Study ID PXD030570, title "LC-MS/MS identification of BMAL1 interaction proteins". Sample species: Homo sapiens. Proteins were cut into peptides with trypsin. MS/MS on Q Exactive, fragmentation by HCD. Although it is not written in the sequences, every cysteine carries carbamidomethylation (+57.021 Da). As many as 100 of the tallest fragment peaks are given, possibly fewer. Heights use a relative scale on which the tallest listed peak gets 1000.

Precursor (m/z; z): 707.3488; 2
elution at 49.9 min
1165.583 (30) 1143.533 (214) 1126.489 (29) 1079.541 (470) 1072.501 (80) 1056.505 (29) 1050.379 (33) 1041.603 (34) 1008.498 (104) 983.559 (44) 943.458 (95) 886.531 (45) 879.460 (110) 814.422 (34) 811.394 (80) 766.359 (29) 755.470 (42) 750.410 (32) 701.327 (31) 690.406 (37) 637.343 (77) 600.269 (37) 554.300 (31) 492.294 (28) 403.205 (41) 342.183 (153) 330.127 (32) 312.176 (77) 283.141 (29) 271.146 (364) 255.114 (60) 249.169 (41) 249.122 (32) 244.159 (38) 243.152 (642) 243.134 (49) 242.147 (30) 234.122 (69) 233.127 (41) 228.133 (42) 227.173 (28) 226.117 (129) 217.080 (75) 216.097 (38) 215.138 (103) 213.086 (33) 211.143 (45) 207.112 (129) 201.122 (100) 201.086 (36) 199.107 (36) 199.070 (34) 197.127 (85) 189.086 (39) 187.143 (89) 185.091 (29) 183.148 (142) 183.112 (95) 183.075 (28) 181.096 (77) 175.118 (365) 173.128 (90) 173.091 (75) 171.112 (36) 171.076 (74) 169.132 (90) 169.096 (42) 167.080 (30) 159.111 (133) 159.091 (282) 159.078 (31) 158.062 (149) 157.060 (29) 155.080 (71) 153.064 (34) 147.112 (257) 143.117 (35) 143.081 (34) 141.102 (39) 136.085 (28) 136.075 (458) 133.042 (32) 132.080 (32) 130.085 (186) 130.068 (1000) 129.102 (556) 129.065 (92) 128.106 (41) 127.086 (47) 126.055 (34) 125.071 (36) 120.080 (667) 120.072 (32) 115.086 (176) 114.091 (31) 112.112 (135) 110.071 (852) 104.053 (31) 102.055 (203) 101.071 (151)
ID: (+26)-MIAEEIM(ox)EIHR - fairly confident, 85%
Modifications: an acetaldehyde adduct on the N-terminus and oxidation on M7 | Calculated monoisotopic mass: 1412.6792 Da | Explained intensity: 44% | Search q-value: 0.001 | Source protein: Basic helix-loop-helix ARNT-like protein 1 (BMAL1, O00327) | Species: Homo sapiens | Precursor neutral mass: 1412.683 Da
Ion assignments: 130.068 [a1], 110.071 [immonium H], 243.152 [a2], 1079.541 [y9-CH4SO], 175.118 [y1], 271.146 [b2], 1143.533 [y9], 102.055 [immonium E], 342.183 [b3], 158.062 [b1], 879.460 [y7-CH4SO], 1008.498 [y8-CH4SO], 943.458 [y7], 1072.501 [y8], 312.176 [y2], 600.269 [b5], 814.422 [y6], 330.127 [int AEE], 701.327 [y5], 554.300 [y4], 104.053 [immonium M]